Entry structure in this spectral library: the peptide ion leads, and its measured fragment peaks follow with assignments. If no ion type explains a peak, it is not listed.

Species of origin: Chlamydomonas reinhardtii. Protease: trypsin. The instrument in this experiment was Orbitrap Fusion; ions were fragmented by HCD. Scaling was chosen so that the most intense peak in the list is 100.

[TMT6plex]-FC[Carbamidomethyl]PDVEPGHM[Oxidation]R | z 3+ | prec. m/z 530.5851
102.055 5 immonium E
110.071 2 immonium H
155.081 1 internal PG
175.119 3 y1
185.092 2 internal PD-CO
198.111 2 y3-CH4SO++
201.123 1 internal VE-CO
213.087 17 internal PD
229.118 2 internal VE
230.110 2 y3++
230.170 4 cleaved tag
258.156 2 y2-CH4SO
275.149 10 y5-CH4SO++
292.141 1 internal PGH
307.148 24 y5++
312.155 1 internal PDV
322.154 2 y2
349.244 1 a1
362.664 4 y6-H2O++
373.118 1 internal C[Carbamidomethyl]PD
377.238 8 b1
395.214 2 y3-CH4SO
452.238 8 y4-CH4SO
459.214 2 y3
509.275 4 a2
516.235 8 y4
537.270 55 b2
549.290 68 y5-CH4SO
596.261 2 y5-NH3
613.288 46 y5
678.332 11 y6-CH4SO
724.323 3 y6-H2O
742.332 7 y6
749.350 100 b4
777.400 3 y7-CH4SO
820.429 4 a5
841.401 2 y7
848.420 24 b5
892.427 1 y8-CH4SO
949.470 4 a6
977.462 15 b6
Confidence: almost certain, 99%

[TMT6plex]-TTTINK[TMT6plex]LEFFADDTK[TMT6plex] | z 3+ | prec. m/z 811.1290
230.170 73 cleaved tag
331.218 18 b1
376.276 22 y1
477.323 74 y2
533.310 16 b3
559.352 20 b6++
592.352 43 y3
615.898 18 b7++
616.396 25 b7++ iso1
618.405 9 a4
646.400 13 b4
680.416 100 b8++
707.379 34 y4
753.956 44 b9++
760.437 11 b5
778.413 50 y5
805.127 24 precursor-H2O+++
805.459 61 precursor-NH3+++
827.484 46 b10++
836.457 7 y10++
863.009 19 b11++
893.498 19 y11++
920.517 53 b12++
925.481 37 y6
950.023 9 y12++
950.533 14 y12++ iso1
969.520 9 b13-NH3++
978.034 61 b13++
1028.553 7 b14++
1051.075 25 y14++
1072.546 47 y7
1201.590 25 y8
1314.670 13 y9
1359.813 9 b8
Confidence: almost certain, 99%